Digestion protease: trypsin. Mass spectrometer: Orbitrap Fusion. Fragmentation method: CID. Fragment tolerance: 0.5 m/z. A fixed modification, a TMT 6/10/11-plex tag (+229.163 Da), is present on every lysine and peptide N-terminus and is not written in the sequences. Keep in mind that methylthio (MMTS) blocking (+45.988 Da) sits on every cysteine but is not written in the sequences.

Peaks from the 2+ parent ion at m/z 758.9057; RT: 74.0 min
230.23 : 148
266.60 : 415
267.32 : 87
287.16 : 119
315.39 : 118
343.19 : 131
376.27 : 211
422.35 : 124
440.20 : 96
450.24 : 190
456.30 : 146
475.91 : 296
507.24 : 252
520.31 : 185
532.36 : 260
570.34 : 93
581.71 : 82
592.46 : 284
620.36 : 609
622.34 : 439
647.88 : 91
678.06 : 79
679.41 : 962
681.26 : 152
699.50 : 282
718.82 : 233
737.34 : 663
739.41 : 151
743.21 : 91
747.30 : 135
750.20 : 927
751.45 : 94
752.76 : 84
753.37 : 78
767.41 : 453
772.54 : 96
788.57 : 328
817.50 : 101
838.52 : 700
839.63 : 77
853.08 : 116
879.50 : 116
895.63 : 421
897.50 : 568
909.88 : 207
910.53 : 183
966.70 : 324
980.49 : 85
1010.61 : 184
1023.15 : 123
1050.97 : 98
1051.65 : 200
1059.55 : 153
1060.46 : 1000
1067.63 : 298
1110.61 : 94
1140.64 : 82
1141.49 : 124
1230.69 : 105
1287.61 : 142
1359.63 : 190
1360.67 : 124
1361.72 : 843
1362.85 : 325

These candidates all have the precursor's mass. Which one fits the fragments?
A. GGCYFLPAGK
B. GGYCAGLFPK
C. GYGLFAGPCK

Option C: GYGLFAGPCK. The b and y ions that match come to 4 for A, 8 for B and 16 for C.

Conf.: 0.99
Assignments: 287.16 [b1] | 376.27 [y1] | 422.35 [a2] | 450.24 [b2] | 507.24 [b3 or y2-H2O] | 592.46 [a4] | 620.36 [b4] | 622.34 [y3] | 679.41 [y4] | 739.41 [a5] | 750.20 [prec-H2O++] | 767.41 [b5] | 838.52 [b6] | 839.63 [b6 M+1] | 879.50 [y6-H2O] | 895.63 [b7] | 897.50 [y6] | 1010.61 [y7] | 1067.63 [y8] | 1141.49 [b9] | 1230.69 [y9]